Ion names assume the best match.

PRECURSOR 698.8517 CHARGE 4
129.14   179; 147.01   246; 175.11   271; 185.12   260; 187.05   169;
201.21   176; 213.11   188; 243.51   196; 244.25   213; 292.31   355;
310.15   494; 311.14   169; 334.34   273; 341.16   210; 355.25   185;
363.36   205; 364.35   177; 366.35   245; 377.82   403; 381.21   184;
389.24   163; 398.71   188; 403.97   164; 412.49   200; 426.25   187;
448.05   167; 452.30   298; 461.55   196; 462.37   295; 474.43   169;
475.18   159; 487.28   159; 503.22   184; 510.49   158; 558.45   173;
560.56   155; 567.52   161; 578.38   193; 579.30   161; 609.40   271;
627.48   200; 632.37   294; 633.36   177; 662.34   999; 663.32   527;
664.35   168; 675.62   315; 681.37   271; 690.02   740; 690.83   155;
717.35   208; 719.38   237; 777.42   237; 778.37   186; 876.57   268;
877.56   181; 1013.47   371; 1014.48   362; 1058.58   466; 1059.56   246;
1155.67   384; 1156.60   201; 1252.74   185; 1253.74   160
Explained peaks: no assignments
Putative peptide: unidentified
Measured neutral mass: 2791.378 Da

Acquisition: The sample analysed here came from Mus musculus. Measurements were performed with Orbitrap Fusion Lumos as the instrument. Fragments were measured at unit resolution, so match them within 0.5 m/z.